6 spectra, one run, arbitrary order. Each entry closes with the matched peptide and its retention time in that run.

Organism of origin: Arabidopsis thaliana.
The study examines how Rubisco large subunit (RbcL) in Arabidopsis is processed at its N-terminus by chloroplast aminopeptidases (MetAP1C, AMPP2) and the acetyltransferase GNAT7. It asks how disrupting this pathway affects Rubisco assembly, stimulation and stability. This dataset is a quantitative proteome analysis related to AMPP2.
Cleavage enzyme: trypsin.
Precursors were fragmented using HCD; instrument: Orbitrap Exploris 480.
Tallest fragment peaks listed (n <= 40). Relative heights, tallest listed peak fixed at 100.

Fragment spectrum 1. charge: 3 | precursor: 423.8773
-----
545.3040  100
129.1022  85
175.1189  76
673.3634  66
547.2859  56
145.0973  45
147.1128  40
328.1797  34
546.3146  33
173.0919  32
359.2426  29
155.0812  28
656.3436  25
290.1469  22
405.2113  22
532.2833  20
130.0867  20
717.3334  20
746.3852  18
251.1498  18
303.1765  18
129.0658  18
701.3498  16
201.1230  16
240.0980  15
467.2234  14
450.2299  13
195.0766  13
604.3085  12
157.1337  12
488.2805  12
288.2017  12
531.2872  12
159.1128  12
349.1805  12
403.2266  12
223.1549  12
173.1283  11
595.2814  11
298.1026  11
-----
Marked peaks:
175.1189 y1
223.1549 a2
251.1498 b2
349.1805 y3
450.2299 y4
467.2234 b4
547.2859 y5
595.2814 b5
Match: HLSEQQPTSSR
Confidence in the match: near certain
Recorded at 5.7 min

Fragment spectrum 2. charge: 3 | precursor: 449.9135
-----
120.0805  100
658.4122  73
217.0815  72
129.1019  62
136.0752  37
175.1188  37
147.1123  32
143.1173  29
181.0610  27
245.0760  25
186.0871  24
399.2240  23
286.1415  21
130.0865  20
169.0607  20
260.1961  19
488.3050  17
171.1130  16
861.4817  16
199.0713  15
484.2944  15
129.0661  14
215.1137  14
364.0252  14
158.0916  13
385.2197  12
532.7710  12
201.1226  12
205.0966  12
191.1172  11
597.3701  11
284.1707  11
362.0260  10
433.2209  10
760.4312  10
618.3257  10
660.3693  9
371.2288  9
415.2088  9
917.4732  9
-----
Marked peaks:
120.0805 imm. F
143.1173 a2
158.0916 y1-NH3
171.1130 b2
175.1188 y1
371.2288 int(ELK)
532.7710 y8^2
660.3693 y5
917.4732 y7
Match: LGLFEQELKDR
Confidence in the match: near certain
Recorded at 40.7 min

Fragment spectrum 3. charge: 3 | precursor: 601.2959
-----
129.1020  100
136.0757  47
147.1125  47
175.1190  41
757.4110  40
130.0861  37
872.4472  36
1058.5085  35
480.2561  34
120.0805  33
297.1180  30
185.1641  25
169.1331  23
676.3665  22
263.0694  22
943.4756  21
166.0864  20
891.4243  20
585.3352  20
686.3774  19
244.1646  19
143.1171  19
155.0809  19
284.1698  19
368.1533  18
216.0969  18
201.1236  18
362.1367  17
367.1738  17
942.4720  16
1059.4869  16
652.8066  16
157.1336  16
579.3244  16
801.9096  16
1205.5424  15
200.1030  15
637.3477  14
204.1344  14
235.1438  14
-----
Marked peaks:
129.1020 y1-H2O
130.0861 y1-NH3
147.1125 y1
200.1030 b2
263.0694 int(M[Oxidation]D)
284.1698 y2
297.1180 b4-NH3
362.1367 int(VM[Oxidation]D)
367.1738 b5-H2O
368.1533 b5-NH3
480.2561 b6-H2O
579.3244 b7-H2O
585.3352 y5
652.8066 y12^2
686.3774 y6
757.4110 y7
872.4472 y8
943.4756 y9
1058.5085 y10
1205.5424 y11
Match: QAGGAIVM[Oxidation]DADATSTLHK
Confidence in the match: near certain
Recorded at 29.9 min

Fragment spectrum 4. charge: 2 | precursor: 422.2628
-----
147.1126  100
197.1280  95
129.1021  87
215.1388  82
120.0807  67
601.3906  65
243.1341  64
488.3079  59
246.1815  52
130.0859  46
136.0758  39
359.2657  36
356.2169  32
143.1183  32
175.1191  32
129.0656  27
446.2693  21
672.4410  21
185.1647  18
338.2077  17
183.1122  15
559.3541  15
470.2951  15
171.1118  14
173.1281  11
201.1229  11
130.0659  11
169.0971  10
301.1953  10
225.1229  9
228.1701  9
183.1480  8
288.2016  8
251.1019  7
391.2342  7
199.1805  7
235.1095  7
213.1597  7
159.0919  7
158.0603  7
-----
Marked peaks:
129.1021 y1-H2O
130.0859 y1-NH3
147.1126 y1
185.1647 int(IV-CO)
213.1597 int(IV)
215.1388 a2
225.1229 b2-H2O
228.1701 y2-H2O
243.1341 b2
246.1815 y2
301.1953 y5^2
338.2077 b3-H2O
356.2169 b3
359.2657 y3
470.2951 y4-H2O
488.3079 y4
601.3906 y5
Match: EILEIVK
Confidence in the match: very likely
Recorded at 38.1 min

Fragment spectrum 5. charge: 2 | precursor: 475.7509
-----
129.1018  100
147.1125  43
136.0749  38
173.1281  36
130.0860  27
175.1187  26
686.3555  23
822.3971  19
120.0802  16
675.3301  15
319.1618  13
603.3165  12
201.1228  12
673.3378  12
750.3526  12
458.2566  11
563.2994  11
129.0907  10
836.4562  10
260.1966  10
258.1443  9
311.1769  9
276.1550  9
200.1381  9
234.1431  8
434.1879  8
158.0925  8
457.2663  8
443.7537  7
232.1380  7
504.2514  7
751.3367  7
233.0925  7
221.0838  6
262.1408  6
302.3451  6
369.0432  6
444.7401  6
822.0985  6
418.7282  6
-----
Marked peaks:
120.0802 imm. F
129.1018 y1-H2O
130.0860 y1-NH3
147.1125 y1
262.1408 y2
319.1618 y3
434.1879 y4
675.3301 y6
822.3971 y7
Match: KFLQDGDK
Confidence in the match: near certain
Recorded at 9.5 min

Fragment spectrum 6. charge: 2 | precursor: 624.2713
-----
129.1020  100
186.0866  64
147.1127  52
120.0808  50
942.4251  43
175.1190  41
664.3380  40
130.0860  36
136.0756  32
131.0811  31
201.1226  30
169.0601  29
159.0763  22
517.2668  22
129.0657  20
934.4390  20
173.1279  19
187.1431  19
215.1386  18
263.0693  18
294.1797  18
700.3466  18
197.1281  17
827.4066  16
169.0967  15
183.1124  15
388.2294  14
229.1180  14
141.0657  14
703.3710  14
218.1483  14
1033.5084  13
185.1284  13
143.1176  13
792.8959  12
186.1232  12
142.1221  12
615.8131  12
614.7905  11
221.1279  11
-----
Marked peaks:
120.0808 imm. F
131.0811 a2
136.0756 imm. Y
141.0657 b2-H2O
159.0763 b2
175.1190 y1
388.2294 y3
517.2668 y4
664.3380 y5
827.4066 y6
942.4251 y7
Match: SAM[Oxidation]DYFEVNR
Confidence in the match: near certain
Recorded at 33.4 min